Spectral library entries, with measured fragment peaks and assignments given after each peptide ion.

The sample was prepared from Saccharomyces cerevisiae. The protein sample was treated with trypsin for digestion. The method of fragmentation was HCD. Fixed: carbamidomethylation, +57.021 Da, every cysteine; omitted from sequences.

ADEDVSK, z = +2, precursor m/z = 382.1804
- 70.066  12
- 72.081  36 [immonium V]
- 84.045  8 [immonium E-H2O]
- 84.081  36 [immonium K-NH3]
- 86.097  6
- 87.045  10
- 87.056  5
- 88.040  11 [immonium D]
- 101.060  6
- 101.072  3
- 101.108  4 [immonium K]
- 102.056  14 [immonium E]
- 110.072  12
- 115.051  3
- 115.076  3
- 115.087  13
- 129.103  57 [y1-H2O+]
- 130.087  20 [y1-NH3+]
- 136.077  3
- 141.067  78
- 147.114  44 [y1+]
- 158.094  3
- 159.078  41 [a2+]
- 166.063  3
- 171.114  3
- 173.506  7
- 175.121  7
- 181.063  3
- 187.073  32 [b2+]
- 187.109  15 [VS internal]
- 198.126  3
- 199.073  4
- 199.110  5
- 207.115  4
- 208.118  5
- 215.105  5 [DV internal]
- 216.136  21 [y2-H2O+]
- 217.084  10 [DE-CO internal]
- 227.068  7 [DE-H2O internal]
- 234.147  100 [y2+]
- 237.137  3
- 245.079  36 [DE internal]
- 288.122  3 [a3+]
- 298.143  5
- 302.138  3 [DVS internal]
- 326.138  4 [EDV-H2O internal]
- 333.192  4
- 333.217  27 [y3+]
- 338.186  3
- 342.097  6 [DED-H2O internal]
- 344.149  4 [EDV internal]
- 345.181  3
- 360.108  45 [DED internal]
- 413.171  5
- 431.181  6 [EDVS internal]
- 448.245  19 [y4+]
- 459.177  4 [DEDV internal]
- 462.260  3
- 549.283  9
- 559.277  15 [y5-H2O+]
- 577.288  32 [y5+]
- 663.311  4
- 674.305  5 [y6-H2O+]
- 692.316  27 [y6+]
Match confidence: 0.99

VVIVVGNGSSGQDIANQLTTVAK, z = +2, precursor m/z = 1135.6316
- 120.082  13
- 129.103  15 [y1-H2O+]
- 136.077  6
- 144.450  7
- 147.114  11 [y1+]
- 170.922  6
- 171.151  8 [a2+]
- 173.093  8
- 173.504  100
- 173.513  71
- 199.146  25 [b2+]
- 200.141  9 [y2-H2O+]
- 201.089  8
- 201.125  11 [y2-NH3+]
- 213.162  9
- 215.141  9
- 218.152  13 [y2+]
- 243.150  7
- 258.148  10
- 312.231  46 [b3+]
- 411.301  38 [b4+]
- 442.489  8
- 447.108  7
- 519.318  11 [y5+]
- 546.723  8
- 578.295  9
- 591.451  8
- 632.403  10 [y6+]
- 678.371  9
- 686.399  13
- 734.387  10
- 734.885  11
- 735.931  23
- 770.398  9
- 794.410  12
- 794.911  18
- 804.425  9
- 870.407  9
- 872.436  13 [y18-NH3++]
- 874.512  12 [y8+]
- 877.423  27
- 877.925  46
- 917.481  12
- 931.992  35
- 945.549  16 [y9+]
- 982.505  9
- 1108.544  10
- 1173.669  12 [y11+]
- 1190.662  14
- 1199.559  8
- 1224.607  9
- 1358.742  12 [y13+]
- 1369.682  11
- 1393.699  12
- 1426.604  12
- 1470.858  49
- 1537.794  13
- 1538.786  16
- 1540.812  18
- 1587.811  12
- 1589.827  28 [y16+]
- 1593.824  23
- 1649.896  16
- 1760.897  22 [y18+]
Match confidence: 0.99

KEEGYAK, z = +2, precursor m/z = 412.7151
- 72.081  3
- 84.081  100 [immonium K-NH3]
- 84.084  2
- 84.086  2
- 84.087  1
- 85.065  2
- 86.097  1
- 101.108  3 [a1+]
- 102.056  1 [immonium E]
- 102.092  1
- 110.072  2
- 112.076  1
- 129.103  43 [y1-H2O+]
- 130.087  18 [y1-NH3+]
- 136.077  15 [immonium Y]
- 147.114  21 [y1+]
- 155.119  1
- 173.507  3
- 193.099  2 [GY-CO internal]
- 195.115  1
- 200.142  3 [y2-H2O+]
- 201.126  1 [y2-NH3+]
- 213.126  4
- 218.152  13 [y2+]
- 221.094  2 [GY internal]
- 240.137  3 [b2-H2O+]
- 241.084  2 [EE-H2O internal]
- 241.121  3 [b2-NH3+]
- 256.168  1
- 258.147  2 [b2+]
- 259.095  1 [EE internal]
- 285.127  2
- 298.106  2 [EEG-H2O internal]
- 304.132  1
- 316.117  4 [EEG internal]
- 332.128  2 [EGY-H2O internal]
- 350.139  3 [EGY internal]
- 370.165  1 [b3-NH3+]
- 381.217  3 [y3+]
- 404.202  8 [parent-NH3++]
- 421.176  2 [EGYA internal]
- 427.186  3 [b4-NH3+]
- 433.176  5
- 438.239  7 [y4+]
- 444.214  1 [b4+]
- 451.187  3
- 461.171  2
- 479.182  2 [EEGY internal]
- 487.292  1
- 549.272  3 [y5-H2O+]
- 562.257  3
- 567.283  8 [y5+]
- 579.283  2 [a5+]
- 590.252  2 [b5-NH3+]
- 607.279  2 [b5+]
- 650.321  1 [a6+]
- 660.304  1 [b6-H2O+]
- 661.291  1 [b6-NH3+]
- 678.316  6 [b6+]
- 696.326  16 [y6+]
Match confidence: 0.99

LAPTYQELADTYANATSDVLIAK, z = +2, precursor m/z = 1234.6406
- 109.947  2
- 117.610  2
- 120.082  2
- 120.290  2
- 120.678  2
- 121.644  2
- 122.593  2
- 127.041  2
- 128.713  2
- 129.103  5 [y1-H2O+]
- 130.697  2
- 136.077  4 [immonium Y]
- 138.056  5
- 147.114  3 [y1+]
- 163.062  4
- 164.316  4
- 173.500  7
- 173.509  100
- 175.121  3
- 181.100  4
- 199.111  5
- 204.089  4
- 205.024  3
- 211.146  4
- 218.153  5 [y2+]
- 254.999  3
- 331.238  7 [y3+]
- 331.269  3
- 340.191  5
- 343.168  4
- 344.165  5 [PTY-H2O internal]
- 358.266  3
- 362.175  5 [PTY internal]
- 444.323  5 [y4+]
- 490.237  10 [PTYQ internal]
- 543.398  4 [y5+]
- 590.326  4
- 619.278  11 [PTYQE internal]
- 659.312  3
- 732.367  10 [PTYQEL internal]
- 760.856  3
- 789.917  4
- 790.423  6
- 803.402  11 [b7+]
- 846.506  4 [y8+]
- 898.469  4 [b8-H2O+]
- 917.533  3 [y9+]
- 918.430  4
- 936.391  3
- 941.545  7
- 1031.587  8 [y10+]
- 1083.151  5
- 1102.622  9 [y11+]
- 1134.574  5
- 1142.579  6 [y21++]
- 1261.117  4
- 1265.687  5 [y12+]
- 1366.748  5 [y13+]
- 1367.743  6 [y13+ M+1]
- 1481.762  11 [y14+]
- 1552.807  12 [y15+]
- 1665.896  5 [y16+]
- 1794.944  7 [y17+]
Match confidence: 0.99

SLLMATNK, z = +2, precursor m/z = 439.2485
- 74.061  2 [immonium T]
- 84.045  2
- 84.081  21 [immonium K-NH3]
- 86.097  100 [immonium L/I]
- 86.100  1
- 87.045  1
- 87.056  4 [immonium N]
- 88.040  2
- 120.082  6
- 129.103  15 [y1-H2O+]
- 130.087  7 [y1-NH3+]
- 136.077  14
- 147.114  13 [y1+]
- 173.130  26 [a2+]
- 173.511  3
- 175.121  2
- 185.167  54
- 199.183  2
- 201.089  2
- 201.126  7 [b2+]
- 213.162  11
- 216.100  2
- 217.139  2
- 218.152  4
- 226.085  2
- 228.136  1
- 235.147  2
- 244.095  4
- 244.132  2 [y2-NH3+]
- 249.162  5
- 258.147  4
- 260.199  3
- 261.159  4 [y2+]
- 263.142  2
- 276.158  5
- 277.158  4
- 284.127  2
- 302.138  3
- 344.149  3
- 355.165  2
- 357.181  2
- 362.208  3 [y3+]
- 365.222  3
- 373.176  7
- 390.202  16
- 431.197  2
- 431.244  2
- 433.245  3 [y4+]
- 466.271  4
- 491.218  1
- 492.250  2
- 503.287  9
- 520.245  3
- 564.287  4 [y5+]
- 571.290  3
- 595.314  2
- 619.315  2
- 648.341  1
- 666.352  42
- 677.371  6 [y6+]
- 685.333  1
- 750.410  3
- 765.421  8
- 779.437  3
Match confidence: 0.99